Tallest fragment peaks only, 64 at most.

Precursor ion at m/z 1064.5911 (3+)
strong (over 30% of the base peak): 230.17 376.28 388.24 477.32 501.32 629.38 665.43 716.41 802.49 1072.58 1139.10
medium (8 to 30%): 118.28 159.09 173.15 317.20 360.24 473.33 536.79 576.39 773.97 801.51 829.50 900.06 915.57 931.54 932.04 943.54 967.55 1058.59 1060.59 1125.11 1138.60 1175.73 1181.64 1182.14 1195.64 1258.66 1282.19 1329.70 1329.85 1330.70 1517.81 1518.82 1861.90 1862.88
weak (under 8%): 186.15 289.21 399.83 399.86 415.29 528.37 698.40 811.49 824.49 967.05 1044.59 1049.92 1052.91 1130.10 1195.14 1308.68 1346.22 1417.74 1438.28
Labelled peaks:
ion	m/z
y1 +K(+229.16)	376.28
y2 +T	477.32
y3 +V	576.39
y5 +PE	802.49
y6 +L	915.57
y8 +GK(+229.16)	1329.85
y8(2+)	665.43
y13(2+)	931.54
y14(2+) +A	967.05
y17(2+) +NEW	1181.64
b1 +(+229.16)-S	317.20
b2 +A	388.24
b3 +L	501.32
b4 +Q	629.38
b5 +S	716.41
b6 +I	829.50
b7 +N	943.54
b8 +E	1072.58
b9 +W	1258.66
b10 +A	1329.70
b15	1861.90
b17(2+) +GK(+229.16)	1138.60
b18(2+) +L	1195.14
b5-H2O	698.40
b6-H2O	811.49
b17-NH3(2+)	1130.10
a1	289.21
a2	360.24
a3	473.33
a6	801.51
a8	1044.59
parent-NH3(3+)	1058.59
GK(+229.16) internal	415.29
GK(+229.16)L internal	528.37
W immonium	159.09
whole tag	230.17
y13(2+)+i	932.04
y14(2+)+i	967.55
b17(2+)+i	1139.10
y17(2+)+i	1182.14
b18(2+)+i	1195.64
b10+i	1330.70
Candidate sequences: {"(+229.16)-SALQSINEWASQTTDGK(+229.16)LPEVTK(+229.16) selected as M+1": "75%", "(+229.16)-SALQSINEWASQ(+0.98)TTDGK(+229.16)LPEVTK(+229.16)": "10%"}
Source protein: Serpin H1 (Serpinh1, P29457)
Residues: 167-189
Taxon: Rattus norvegicus
Neutral mass: 3190.751 Da (M+1 peak)

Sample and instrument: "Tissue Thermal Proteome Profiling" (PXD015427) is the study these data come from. The sample derives from Rattus norvegicus. Heated tissue or blood lysates processed with modified SP3, trypsin digestion, TMT10 labelling; shotgun LC-MS/MS on Q Exactive and Orbitrap Fusion Lumos. enzyme=trypsin. Dissociation method: HCD.